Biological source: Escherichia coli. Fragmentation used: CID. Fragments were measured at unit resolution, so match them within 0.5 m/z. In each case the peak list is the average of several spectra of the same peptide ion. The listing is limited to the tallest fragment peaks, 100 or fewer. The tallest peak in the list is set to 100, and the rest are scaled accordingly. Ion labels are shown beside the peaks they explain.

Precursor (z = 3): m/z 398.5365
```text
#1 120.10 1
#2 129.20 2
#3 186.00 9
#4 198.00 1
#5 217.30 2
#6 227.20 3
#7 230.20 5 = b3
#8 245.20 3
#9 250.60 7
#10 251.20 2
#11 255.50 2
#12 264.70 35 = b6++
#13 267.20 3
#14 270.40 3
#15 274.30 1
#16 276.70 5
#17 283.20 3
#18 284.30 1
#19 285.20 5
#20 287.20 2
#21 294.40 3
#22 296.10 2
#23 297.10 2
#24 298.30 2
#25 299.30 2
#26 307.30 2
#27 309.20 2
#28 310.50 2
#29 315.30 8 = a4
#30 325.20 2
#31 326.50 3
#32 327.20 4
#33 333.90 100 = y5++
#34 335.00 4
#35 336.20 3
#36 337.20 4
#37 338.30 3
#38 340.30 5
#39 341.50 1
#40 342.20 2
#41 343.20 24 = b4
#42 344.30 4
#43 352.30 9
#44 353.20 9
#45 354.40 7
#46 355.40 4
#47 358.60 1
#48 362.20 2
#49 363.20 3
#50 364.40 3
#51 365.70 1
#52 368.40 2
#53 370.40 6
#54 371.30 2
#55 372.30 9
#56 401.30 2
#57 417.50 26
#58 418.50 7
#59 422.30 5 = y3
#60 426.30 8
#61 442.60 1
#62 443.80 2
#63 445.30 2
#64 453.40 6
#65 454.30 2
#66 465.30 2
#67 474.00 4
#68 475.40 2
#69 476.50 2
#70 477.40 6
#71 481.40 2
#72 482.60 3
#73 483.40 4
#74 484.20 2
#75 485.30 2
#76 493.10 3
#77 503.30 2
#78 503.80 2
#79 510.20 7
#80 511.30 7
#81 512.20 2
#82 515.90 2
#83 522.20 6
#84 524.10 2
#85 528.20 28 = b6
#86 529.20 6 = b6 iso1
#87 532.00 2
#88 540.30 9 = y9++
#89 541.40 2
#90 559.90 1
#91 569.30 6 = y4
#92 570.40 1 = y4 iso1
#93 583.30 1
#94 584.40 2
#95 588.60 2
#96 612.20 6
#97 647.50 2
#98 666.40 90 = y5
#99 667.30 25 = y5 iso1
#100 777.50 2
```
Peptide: GGDLGQPFQFK
Estimated confidence: 99%
Mods: none | Chemical formula: C55H80N14O16 | Matched intensity: 53% | Bonds covered: 6 of 10 | Protein match: Nucleotide-binding protein YajQ (yajQ, P0A8E7) | Order not fixed by the main ion series: G5-Q6, Q9-K11